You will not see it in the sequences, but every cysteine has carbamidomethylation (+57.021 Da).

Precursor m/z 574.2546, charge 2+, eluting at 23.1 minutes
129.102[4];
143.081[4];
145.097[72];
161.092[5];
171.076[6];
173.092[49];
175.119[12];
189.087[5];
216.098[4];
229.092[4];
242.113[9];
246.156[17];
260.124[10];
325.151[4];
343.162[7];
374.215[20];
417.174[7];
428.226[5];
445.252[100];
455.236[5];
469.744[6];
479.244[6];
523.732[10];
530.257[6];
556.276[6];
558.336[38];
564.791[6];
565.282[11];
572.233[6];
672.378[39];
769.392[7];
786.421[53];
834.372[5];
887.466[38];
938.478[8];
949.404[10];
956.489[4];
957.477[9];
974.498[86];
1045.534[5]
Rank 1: TPDGNLDQCK
How sure: good
Molecular formula: C45H74N14O19S | Precursor error: -2.5 ppm | Intensity explained: 4% | Bond coverage: 3 of 9 | Protein: High affinity cationic amino acid transporter 1 (SLC7A1, P30825) | Position in protein: 620-629
Peak assignments: 129.10: y1-18, 523.73: y9^2, 834.37: y7, 949.40: y8
Likely co-fragmented peptide: TASTNNIAQAR, 2+, precursor 573.80. Ions: 173.09: b2, 175.12: y1, 246.16: y2, 260.12: b3, 374.22: y3, 445.25: y4, 558.34: y5, 672.38: y6, 786.42: y7, 887.47: y8, 974.50: y9, 1045.53: y10

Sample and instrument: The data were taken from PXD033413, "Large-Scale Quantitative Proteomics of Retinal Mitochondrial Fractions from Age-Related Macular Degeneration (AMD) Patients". The biological material was derived from Homo sapiens. The sample: material: retinal pigment epithelium, organelle-enriched fraction; clinical group: no AMD (Minnesota Grading System stage 1). Proteins were cut into peptides with trypsin. Analysis was carried out on Orbitrap Fusion Lumos.